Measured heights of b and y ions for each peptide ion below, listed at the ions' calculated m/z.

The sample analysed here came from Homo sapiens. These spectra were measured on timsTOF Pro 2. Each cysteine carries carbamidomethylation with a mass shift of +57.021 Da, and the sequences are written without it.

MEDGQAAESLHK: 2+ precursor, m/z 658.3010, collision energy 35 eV
1184.554 7.81 "y11";
1055.512 33.59 "y10";
940.485 18.75 "y9";
883.463 68.75 "y8";
832.314 70.31 "b8";
755.405 25.78 "y7";
684.367 43.75 "y6";
632.234 30.47 "b6";
613.330 64.84 "y5";
561.197 46.88 "b5";
397.256 40.62 "y3";
284.172 100.00 "y2";
261.090 38.28 "b2"

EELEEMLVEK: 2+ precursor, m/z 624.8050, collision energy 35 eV
990.518 31.37 "y8";
877.434 57.52 "y7";
748.391 68.60 "y6";
619.348 54.88 "y5";
501.219 38.57 "b4";
488.308 71.24 "y4";
375.224 100.00 "y3";
372.177 62.11 "b3";
259.092 45.09 "b2"

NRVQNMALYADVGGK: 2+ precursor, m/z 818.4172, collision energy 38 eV
1432.700 44.92 "b13";
1276.610 63.77 "b11";
1090.546 30.44 "b9";
927.483 71.00 "b8";
893.473 60.89 "y9";
814.399 76.81 "b7";
475.251 65.23 "y5";
360.224 47.83 "y4";
271.151 100.00 "b2"

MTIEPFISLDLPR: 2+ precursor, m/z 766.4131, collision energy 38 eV
1186.647 10.75 "y10";
1057.604 45.17 "y9";
960.551 59.13 "y8";
813.483 64.50 "y7";
700.399 35.47 "y6";
572.275 66.65 "b5";
475.222 63.43 "b4";
233.095 100.00 "b2"

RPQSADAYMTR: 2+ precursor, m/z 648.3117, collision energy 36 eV
1139.515 44.43 "y10";
1121.504 40.75 "b10";
1042.462 44.43 "y9";
1020.457 14.82 "b9";
889.416 100.00 "b8";
827.372 48.14 "y7";
756.334 34.08 "y6";
655.316 14.07 "b6";
641.308 30.37 "y5"